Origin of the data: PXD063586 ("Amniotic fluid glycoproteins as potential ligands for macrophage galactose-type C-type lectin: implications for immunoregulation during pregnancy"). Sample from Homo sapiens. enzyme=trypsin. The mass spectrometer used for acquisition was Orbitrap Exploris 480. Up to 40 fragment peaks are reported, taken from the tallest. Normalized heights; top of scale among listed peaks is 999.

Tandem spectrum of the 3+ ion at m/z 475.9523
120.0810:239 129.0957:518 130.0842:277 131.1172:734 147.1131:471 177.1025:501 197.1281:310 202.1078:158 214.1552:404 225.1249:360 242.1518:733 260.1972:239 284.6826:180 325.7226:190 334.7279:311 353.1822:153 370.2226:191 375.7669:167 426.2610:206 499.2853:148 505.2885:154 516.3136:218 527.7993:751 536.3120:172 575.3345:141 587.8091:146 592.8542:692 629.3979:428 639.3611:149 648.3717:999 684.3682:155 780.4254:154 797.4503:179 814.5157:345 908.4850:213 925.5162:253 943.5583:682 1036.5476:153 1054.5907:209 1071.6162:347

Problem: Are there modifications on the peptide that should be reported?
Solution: Yes. To be listed: carbamidomethylation on K6.

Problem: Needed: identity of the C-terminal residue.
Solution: Residue: lysine (K).

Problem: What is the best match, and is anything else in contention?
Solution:
  IQIQEK[+57.0215]LQQLK [good]

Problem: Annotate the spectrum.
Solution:
130.08: y1-NH3
147.11: y1
214.16: a2
225.12: b2-NH3
242.15: b2
260.20: y2
499.29: y4-NH3
516.31: y4
527.80: y8-NH3²⁺
536.31: y8²⁺
592.85: y9²⁺
629.40: y5
648.37: y10-NH3²⁺
780.43: b6-NH3
797.45: b6
814.52: y6
943.56: y7
1054.59: y8-NH3
1071.62: y8

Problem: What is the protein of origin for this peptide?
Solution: Apolipoprotein B-100 (APOB, P04114), residues 2260 to 2270.

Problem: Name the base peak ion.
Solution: It is y10-NH3²⁺ at m/z 648.3717: the last 10 residues (QIQEKLQQLK), charge 2+ after loss of ammonia.